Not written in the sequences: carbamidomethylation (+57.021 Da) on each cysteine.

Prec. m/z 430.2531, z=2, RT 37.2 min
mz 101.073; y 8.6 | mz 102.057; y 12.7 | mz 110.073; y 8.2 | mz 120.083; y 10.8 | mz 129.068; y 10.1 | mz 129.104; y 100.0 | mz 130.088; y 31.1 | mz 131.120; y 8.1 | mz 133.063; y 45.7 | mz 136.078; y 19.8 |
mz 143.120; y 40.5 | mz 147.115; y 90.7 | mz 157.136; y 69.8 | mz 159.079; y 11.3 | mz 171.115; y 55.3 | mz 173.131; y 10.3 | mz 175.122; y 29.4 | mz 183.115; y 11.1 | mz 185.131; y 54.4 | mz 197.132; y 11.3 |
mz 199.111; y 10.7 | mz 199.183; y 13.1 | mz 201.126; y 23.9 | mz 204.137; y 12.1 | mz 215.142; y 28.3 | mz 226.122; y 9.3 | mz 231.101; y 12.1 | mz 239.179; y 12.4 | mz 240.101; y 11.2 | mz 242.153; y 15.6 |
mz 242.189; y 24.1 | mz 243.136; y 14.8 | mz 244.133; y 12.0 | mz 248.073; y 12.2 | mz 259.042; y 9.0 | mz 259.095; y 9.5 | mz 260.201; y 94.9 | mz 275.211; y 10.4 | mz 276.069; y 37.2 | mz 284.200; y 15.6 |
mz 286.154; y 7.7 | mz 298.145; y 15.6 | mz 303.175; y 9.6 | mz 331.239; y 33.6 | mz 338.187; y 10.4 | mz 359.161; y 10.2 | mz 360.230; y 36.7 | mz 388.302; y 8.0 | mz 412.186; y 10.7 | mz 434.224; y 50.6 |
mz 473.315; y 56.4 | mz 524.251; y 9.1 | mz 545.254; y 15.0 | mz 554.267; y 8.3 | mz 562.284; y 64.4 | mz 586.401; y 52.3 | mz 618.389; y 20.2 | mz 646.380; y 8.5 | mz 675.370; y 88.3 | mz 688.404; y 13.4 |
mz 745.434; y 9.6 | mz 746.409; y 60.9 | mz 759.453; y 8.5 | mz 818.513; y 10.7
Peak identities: {"y(1) +R": 175.122, "y(3) +MQ": 434.224, "y(4) +Q": 562.284, "y(5) +L": 675.370, "y(5)++": 338.187, "y(6) +A": 746.409, "b(2) +LA": 185.131, "y(2)-NH3": 286.154, "y(4)-NH3": 545.254, "a(2)": 157.136, "imm. Q": 101.073}
Sequence: LALQMQR
Confidence: confident, 99%
PTMs: none | Calculated monoisotopic mass: 858.4746 Da | Mass error: +19.9 ppm | Intensity explained: 28% | Residues whose order the peaks leave open: M5-Q6

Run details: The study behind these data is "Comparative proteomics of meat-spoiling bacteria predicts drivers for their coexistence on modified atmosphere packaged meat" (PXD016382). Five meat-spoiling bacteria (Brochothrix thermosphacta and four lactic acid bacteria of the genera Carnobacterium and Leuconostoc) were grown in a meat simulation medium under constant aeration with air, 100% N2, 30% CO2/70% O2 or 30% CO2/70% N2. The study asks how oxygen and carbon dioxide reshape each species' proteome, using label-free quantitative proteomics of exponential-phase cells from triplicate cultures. Cleaved with trypsin. MS/MS on Q Exactive HF-X, fragmentation by HCD.